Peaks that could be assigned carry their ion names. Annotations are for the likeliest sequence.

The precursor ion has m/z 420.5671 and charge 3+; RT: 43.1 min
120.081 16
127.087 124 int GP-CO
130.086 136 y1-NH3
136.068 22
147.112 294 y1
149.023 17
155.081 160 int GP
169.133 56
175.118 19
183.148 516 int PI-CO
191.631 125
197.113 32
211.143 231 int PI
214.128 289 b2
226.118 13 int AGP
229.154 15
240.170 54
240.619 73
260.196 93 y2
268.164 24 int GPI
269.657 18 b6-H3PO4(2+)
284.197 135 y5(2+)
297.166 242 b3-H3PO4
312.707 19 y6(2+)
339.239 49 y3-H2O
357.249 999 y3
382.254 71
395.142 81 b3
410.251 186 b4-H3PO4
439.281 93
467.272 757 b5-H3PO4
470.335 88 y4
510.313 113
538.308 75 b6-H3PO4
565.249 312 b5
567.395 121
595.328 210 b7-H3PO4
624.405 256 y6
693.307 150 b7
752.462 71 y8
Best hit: RGT(ph)IGAGPIPIK, probability 99%
Elemental formula: C53H95N16O17P | Calculated mass: 1258.6799 Da | Explained intensity: 87% | Backbone bonds with an ion: 10 of 11 | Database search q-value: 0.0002 | Protein: Protein MTSS 1 (MTSS1, O43312) | Organism: Homo sapiens | Precursor neutral mass: 1258.679 Da

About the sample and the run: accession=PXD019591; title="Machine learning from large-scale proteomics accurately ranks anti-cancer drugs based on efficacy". In terms of species, the sample is from Homo sapiens. Conditions of this sample: material: cancer cell line. Digestion protease: trypsin. Measured on Q Exactive Plus.